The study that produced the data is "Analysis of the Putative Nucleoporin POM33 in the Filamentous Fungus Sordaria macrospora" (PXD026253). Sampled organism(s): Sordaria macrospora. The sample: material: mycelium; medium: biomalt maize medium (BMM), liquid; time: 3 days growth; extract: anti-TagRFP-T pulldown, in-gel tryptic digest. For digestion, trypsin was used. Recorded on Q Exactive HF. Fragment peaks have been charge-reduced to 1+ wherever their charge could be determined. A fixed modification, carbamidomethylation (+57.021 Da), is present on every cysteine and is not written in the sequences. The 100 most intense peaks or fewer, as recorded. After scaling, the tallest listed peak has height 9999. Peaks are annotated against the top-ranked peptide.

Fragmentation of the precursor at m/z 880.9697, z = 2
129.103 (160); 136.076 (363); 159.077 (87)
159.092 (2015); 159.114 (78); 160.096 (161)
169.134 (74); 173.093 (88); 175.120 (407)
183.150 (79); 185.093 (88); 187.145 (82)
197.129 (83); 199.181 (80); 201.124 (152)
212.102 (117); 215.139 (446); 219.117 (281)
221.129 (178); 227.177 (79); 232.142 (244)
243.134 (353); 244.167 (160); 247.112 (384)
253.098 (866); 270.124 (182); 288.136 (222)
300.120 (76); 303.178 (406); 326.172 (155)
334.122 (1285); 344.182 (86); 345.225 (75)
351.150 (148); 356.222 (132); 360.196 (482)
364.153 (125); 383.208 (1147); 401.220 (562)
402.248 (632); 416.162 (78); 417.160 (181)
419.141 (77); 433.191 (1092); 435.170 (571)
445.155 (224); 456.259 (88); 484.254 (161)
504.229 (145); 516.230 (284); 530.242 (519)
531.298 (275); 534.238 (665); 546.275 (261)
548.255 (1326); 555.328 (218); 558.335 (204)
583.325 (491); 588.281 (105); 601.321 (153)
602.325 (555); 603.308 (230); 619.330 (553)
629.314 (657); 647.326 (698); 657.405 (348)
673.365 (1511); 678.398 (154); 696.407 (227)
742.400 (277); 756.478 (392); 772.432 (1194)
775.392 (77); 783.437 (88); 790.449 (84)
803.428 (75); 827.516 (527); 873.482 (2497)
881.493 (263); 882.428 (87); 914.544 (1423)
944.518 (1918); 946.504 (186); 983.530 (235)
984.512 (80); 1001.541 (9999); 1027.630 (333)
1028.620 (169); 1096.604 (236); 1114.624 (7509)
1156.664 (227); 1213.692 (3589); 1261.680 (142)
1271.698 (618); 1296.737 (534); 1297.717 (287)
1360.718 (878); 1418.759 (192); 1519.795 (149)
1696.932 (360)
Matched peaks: 175.120 y1 +R | 232.142 y2 +G | 303.178 y3 +A | 402.248 y4 +V | 602.325 y6 +AE | 673.365 y7 +A | 772.432 y8 +V | 873.482 y9 +T | 944.518 y10 +A | 1001.541 y11 +G | 1114.624 y12 +L | 1213.692 y13 +V | 1360.718 y14 +M(+15.99) | 215.139 b2 +LT | 401.220 b3 +W | 548.255 b4 +M(+15.99) | 647.326 b5 +V | 983.530 y11-H2O | 984.512 y11-NH3 | 1096.604 y12-H2O | 1296.737 y14-CH4SO | 197.129 b2-H2O | 383.208 b3-H2O | 484.254 b4-CH4SO | 530.242 b4-H2O | 583.325 b5-CH4SO | 629.314 b5-H2O | 696.407 b6-CH4SO | 742.400 b6-H2O | 187.145 a2 | 619.330 a5 | 173.093 int AT | 201.124 int TV | 219.117 int M(+15.99)V-CO | 247.112 int M(+15.99)V | 270.124 int TW-H2O | 288.136 int TW | 334.122 int WM(+15.99) | 360.196 int M(+15.99)VL | 417.160 int TWM(+15.99)-H2O | 433.191 int WM(+15.99)V | 435.170 int TWM(+15.99) | 534.238 int TWM(+15.99)V | 546.275 int WM(+15.99)VL | 159.092 immonium W | 160.096 immonium W isotope
Peptide: LTWM(+15.99)VLGATVAAEVAGR - 0.99
PTMs: oxidation on M4
Calculated mass: 1759.9291 Da
Explained intensity: 80%
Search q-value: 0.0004
Protein: Reticulon-like protein (SMACR_00989, A0A8S8ZN34)
Protein positions: 130-146
Observed mass: 1759.925 Da
Order not fixed by the main ion series: L1-T2, A12-E13